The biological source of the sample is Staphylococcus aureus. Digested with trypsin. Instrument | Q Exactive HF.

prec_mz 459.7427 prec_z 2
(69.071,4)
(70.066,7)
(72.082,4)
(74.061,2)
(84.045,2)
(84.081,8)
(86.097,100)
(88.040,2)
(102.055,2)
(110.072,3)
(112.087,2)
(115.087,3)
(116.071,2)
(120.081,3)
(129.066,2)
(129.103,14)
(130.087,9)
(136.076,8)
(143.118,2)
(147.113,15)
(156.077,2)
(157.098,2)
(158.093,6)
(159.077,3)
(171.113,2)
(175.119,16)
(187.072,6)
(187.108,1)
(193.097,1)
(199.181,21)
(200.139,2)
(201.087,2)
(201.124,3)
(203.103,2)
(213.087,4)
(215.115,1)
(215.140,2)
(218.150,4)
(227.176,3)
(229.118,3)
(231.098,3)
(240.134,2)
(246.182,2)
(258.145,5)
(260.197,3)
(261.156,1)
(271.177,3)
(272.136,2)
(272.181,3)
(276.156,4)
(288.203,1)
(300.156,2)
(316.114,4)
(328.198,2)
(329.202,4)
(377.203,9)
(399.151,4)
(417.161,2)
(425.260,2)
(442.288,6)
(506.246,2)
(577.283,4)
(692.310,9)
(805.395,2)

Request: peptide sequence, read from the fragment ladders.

The precursor has m/z 459.7427 and charge 2+, which gives a neutral mass of 917.471 Da.

Reading from the C-terminal end, the y series starts at water plus a proton (19.018):
y1 147.113: +128.095 = K
y2 276.156: +129.043 = E
y3 377.203: +101.047 = T
y4 506.246: +129.043 = E
y5 577.283: +71.037 = A
y6 692.310: +115.027 = D
y7 805.395: +113.085 = L/I
From the last y ion to the whole peptide (MH+): 113.08 = L/I

ILDAETEK is the matched peptide, and its calculated mass is 917.471 Da. The mass differences alone cannot distinguish L from I.

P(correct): 0.99
Peak annotations:
imm. L/I: 86.10
a_2: 199.18
y_1: 147.11
y_1-H2O: 129.10
y_3: 377.20
y_1-NH3: 130.09
y_6: 692.31
imm. K-NH3: 84.08
internal DA: 187.07
y_2-H2O: 258.15
internal DAE: 316.11
y_5: 577.28
y_2: 276.16
internal ET-H2O: 213.09
internal ET: 231.10
internal DA-CO: 159.08
b_2: 227.18
internal LD: 229.12
internal LD-CO: 201.12
y_7: 805.40
imm. E: 102.06
imm. D: 88.04
internal DAET: 417.16
imm. E-H2O: 84.05
internal AE: 201.09
y_4: 506.25
imm. T: 74.06
internal ET-CO: 203.10
internal LDA: 300.16